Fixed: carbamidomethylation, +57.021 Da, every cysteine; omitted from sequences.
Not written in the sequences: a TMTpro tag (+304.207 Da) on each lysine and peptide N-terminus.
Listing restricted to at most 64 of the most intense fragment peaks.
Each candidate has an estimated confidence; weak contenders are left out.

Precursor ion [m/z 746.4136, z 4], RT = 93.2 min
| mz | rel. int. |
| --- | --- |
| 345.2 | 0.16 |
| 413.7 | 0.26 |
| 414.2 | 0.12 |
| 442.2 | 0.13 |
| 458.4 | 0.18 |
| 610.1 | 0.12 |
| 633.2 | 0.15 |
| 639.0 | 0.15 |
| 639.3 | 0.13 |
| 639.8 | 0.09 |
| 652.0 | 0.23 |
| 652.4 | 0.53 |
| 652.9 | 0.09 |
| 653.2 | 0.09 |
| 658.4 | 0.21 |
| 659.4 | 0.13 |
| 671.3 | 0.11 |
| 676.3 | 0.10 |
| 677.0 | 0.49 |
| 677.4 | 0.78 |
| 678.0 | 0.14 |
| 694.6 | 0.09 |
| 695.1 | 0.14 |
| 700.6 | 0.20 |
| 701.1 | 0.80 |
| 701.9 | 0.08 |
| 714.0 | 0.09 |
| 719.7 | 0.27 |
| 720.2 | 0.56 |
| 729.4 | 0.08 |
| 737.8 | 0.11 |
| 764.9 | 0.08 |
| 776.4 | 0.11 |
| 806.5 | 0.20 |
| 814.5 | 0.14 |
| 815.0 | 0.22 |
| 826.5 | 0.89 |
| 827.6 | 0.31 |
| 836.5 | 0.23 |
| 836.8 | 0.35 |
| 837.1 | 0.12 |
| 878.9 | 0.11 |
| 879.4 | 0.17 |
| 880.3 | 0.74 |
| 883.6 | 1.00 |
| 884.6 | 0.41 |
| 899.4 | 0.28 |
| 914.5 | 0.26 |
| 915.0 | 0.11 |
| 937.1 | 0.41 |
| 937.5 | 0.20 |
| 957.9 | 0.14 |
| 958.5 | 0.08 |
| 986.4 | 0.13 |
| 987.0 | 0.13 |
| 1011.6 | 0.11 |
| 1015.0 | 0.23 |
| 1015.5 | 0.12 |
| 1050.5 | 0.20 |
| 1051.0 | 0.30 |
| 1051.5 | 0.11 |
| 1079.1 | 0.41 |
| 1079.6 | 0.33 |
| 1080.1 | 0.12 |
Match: ILAGFPDERPGAVEASGGAGPASLIGLR
Match probability: 0.99
Mods: only the fixed ones | Chemical formula: C126[13C]7H217N35[15N]2O40 | Calculated mass: 2981.6259 Da | Bond coverage: 14 of 27 | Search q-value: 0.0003 | Protein's organism: Streptomyces formicae | Neutral mass: 2981.625 Da
Peaks accounted for: y3 345.2; y4 458.4; y6 658.4; y8 826.5; y9 883.6; y11 1011.6; b5 806.5; b9^2 652.4; b10^2 701.1; b12^2 764.9; b13^2 814.5; b14^2 878.9; b15^2 914.5; b18^2 1015.0; b19^2 1051.0; b20^2 1079.1; y10-NH3 937.5; y8 isotope 827.6; y9 isotope 884.6

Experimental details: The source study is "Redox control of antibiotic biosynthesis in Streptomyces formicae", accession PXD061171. Origin (species): Streptomyces formicae. Recorded for this sample: material: whole-cell biomass; medium: SFM agar; time: 5 days growth. Proteins were subjected to digestion with trypsin. Tandem mass spectra were obtained on Orbitrap Eclipse by means of CID fragmentation. MS2 resolution: low (0.5 m/z tolerance).